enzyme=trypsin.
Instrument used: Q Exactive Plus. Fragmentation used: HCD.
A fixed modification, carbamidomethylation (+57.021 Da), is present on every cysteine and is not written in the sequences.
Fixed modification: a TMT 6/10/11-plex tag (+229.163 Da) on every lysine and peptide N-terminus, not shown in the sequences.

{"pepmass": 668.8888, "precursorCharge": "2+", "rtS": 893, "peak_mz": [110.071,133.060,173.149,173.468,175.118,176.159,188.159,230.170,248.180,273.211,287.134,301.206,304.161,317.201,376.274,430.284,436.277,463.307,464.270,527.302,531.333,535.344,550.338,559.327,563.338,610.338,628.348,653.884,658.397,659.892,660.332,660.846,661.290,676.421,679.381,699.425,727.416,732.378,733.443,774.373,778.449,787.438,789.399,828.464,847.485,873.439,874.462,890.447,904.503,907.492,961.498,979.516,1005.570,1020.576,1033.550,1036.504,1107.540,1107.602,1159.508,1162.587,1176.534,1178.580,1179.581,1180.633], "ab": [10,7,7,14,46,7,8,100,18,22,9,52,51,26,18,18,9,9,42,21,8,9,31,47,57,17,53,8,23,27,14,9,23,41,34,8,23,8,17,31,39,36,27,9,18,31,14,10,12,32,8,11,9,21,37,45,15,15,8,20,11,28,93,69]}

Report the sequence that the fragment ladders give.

The precursor at m/z 668.8888, charge 2+, has a neutral mass of 1335.763 Da.

y ions: C-terminus first, starting mass water plus a proton (19.018):
y1 376.274: +357.256 = K(+229.16)
y2 463.307: +87.033 = S
y3 550.338: +87.031 = S
y4 679.381: +129.043 = E
y5 778.449: +99.068 = V
y6 907.492: +129.043 = E
y7 1020.576: +113.084 = L/I
MH+ minus the last y ion: 316.19 = S with the terminal +229.16

We read the b series from the N-terminus, starting from a proton (1.007):
b1 317.201: +316.194 = S with the terminal +229.16
b2 430.284: +113.083 = L/I
b3 559.327: +129.043 = E
b4 658.397: +99.070 = V
b5 787.438: +129.041 = E
b6 874.462: +87.024 = S
b7 961.498: +87.036 = S
Delta (MH+ - H2O - last b): 357.26 = K(+229.16)

It matches SLEVESSK, which is 1335.765 Da by calculation. Telling L from I takes more than these masses.

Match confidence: 0.99
Fragment assignments: 230.170 -> intact tag, 317.201 -> b1, 376.274 -> y1, 430.284 -> b2, 463.307 -> y2, 531.333 -> a3, 550.338 -> y3, 559.327 -> b3, 658.397 -> b4, 679.381 -> y4, 778.449 -> y5, 787.438 -> b5, 874.462 -> b6, 907.492 -> y6, 961.498 -> b7, 1020.576 -> y7
Probably co-isolated: AYVIGNGEER/2 at m/z 668.85, with 175.118 -> y1, 304.161 -> y2, 464.270 -> b2, 563.338 -> b3, 661.290 -> y6, 676.421 -> b4, 733.443 -> b5, 774.373 -> y7, 847.485 -> b6, 873.439 -> y8, 904.503 -> b7, 1033.550 -> b8, 1036.504 -> y9, 1162.587 -> b9